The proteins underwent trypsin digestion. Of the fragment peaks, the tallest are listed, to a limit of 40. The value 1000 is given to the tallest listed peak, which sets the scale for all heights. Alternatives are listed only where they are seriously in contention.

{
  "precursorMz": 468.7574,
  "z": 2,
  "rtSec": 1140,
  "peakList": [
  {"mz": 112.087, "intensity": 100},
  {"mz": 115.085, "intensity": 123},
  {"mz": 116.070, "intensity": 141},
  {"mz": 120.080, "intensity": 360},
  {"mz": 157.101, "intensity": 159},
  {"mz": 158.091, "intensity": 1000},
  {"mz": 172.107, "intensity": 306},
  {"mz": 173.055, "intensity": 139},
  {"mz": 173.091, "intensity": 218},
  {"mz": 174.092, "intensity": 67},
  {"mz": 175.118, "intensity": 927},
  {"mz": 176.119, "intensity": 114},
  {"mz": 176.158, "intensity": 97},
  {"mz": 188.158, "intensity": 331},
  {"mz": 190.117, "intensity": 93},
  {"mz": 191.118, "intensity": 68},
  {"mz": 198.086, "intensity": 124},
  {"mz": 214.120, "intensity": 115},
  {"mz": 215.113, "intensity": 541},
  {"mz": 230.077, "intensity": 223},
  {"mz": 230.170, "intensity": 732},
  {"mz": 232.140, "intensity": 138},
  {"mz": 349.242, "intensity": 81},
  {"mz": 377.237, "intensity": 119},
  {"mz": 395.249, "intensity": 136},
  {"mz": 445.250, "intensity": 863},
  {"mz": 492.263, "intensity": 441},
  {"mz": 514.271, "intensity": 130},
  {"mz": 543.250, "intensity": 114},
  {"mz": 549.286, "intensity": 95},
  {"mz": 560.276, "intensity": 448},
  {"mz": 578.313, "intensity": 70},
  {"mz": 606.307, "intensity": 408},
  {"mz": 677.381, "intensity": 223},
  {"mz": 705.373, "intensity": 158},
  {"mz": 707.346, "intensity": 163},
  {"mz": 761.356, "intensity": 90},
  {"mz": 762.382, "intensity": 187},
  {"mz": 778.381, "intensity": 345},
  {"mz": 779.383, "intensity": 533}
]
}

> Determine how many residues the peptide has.
It has 7 residues.

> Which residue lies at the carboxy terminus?
Arginine, symbol R.

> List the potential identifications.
{"[TMT6plex]-FN[Deamidated]GGVGR": "high"}

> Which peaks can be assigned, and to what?
immonium R-NH3 112.087, immonium F 120.080, y_1-NH3 158.091, N[Deamidated]G internal 173.055, y_1 175.118, y_1 M+1 176.119, y_2-NH3 215.113, N[Deamidated]GG internal 230.077, tag ion 230.170, y_2 232.140, a_1 349.242, b_1 377.237, y_5 445.250, b_2 492.263, y_6-NH3 543.250, b_3 549.286, y_6 560.276, a_4 578.313, b_4 606.307, a_5 677.381, b_5 705.373